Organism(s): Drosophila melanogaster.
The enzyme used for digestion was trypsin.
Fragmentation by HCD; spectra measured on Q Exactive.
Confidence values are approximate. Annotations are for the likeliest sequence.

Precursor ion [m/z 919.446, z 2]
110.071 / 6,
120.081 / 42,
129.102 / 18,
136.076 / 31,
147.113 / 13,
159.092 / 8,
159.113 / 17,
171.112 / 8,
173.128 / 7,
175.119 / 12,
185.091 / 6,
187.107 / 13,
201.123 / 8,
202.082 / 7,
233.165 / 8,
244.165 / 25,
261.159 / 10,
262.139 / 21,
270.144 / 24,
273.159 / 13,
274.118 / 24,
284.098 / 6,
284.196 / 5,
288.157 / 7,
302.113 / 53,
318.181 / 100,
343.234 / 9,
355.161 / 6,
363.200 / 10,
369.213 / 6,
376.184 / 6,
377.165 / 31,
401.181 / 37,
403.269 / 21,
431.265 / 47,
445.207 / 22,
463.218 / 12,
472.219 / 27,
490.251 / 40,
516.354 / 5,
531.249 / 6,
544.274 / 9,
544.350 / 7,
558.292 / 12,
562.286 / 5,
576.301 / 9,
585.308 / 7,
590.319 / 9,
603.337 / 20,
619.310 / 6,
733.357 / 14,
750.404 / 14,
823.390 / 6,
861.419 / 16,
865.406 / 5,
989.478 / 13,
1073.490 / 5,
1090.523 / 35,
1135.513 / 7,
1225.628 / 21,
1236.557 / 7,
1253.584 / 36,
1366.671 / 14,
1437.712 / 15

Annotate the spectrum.
302.11,b2
401.18,b3
1253.58,y10
1090.52,y9
136.08,immonium Y
472.22,b4
274.12,a2
445.21,internal QQST
861.42,y7
1437.71,y12
733.36,y6
1366.67,y11
989.48,y8
175.12,y1
363.20,y3
159.09,immonium W
1236.56,y10-NH3
585.31,b5
619.31,y5
284.10,b2-H2O
284.20,internal VAL
1073.49,y9-NH3

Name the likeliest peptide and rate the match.
DWVALYTQQNQQSTR
Probability correct: 99%

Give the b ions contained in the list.
b2, b3, b4 and b5.

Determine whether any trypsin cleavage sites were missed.
None.

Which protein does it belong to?
Not1, isoform H (Not1, A0A0B4LEZ3), residues 1985 to 1999; the same sequence is also encoded elsewhere (other genes: 1).

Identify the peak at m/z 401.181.
Assignment for m/z 401.181: b3, i.e. the first 3 residues (DWV), charge 1+.